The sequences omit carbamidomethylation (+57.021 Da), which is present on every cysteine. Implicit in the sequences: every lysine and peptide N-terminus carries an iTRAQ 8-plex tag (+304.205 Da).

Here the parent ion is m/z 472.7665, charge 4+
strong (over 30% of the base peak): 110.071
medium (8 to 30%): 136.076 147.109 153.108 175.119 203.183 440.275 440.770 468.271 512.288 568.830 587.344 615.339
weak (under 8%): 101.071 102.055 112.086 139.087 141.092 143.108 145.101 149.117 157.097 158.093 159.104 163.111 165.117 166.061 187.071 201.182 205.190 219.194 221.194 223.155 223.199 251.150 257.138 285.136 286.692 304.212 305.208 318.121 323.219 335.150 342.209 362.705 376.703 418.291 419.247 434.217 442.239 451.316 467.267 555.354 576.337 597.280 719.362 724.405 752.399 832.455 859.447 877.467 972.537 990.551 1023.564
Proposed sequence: YFHIGETEKR (98%)
Mods: only the fixed ones | Monoisotopic mass: 1887.0464 Da | Error: -5.0 ppm | Matched intensity: 62% | Bond coverage: 6 of 9 | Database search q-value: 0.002 | Measured neutral mass: 1887.037 Da | Peptide ends: one end was not made by the enzyme | Order not shown by the fragments: G5-E8
Peak identities:
ion	m/z
E immonium	102.055
H immonium	110.071
R-NH3 immonium	112.086
Y immonium	136.076
y1-NH3	158.093
y1	175.119
int. GE	187.071
int. HI-CO	223.155
int. HI	251.150
int. FH-CO	257.138
int. FH	285.136
y2(2+)	304.212
b3(2+)	376.703
a1	440.275
b1	468.271
y6(2+)	512.288
y7(2+)	568.830
a2	587.344
b2	615.339
a3	724.405
b3	752.399
y6	1023.564

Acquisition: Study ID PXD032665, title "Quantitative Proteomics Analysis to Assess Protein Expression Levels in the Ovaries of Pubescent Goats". organism=Capra hircus. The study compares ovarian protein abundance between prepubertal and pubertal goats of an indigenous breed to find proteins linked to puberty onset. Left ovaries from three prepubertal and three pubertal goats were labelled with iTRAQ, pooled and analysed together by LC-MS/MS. Conditions of this sample: strain: Anhui white goat; material: ovary; itraq mix: prepubertal and pubertal ovaries. Protein cleavage by trypsin. The mass spectrometer was Q Exactive HF.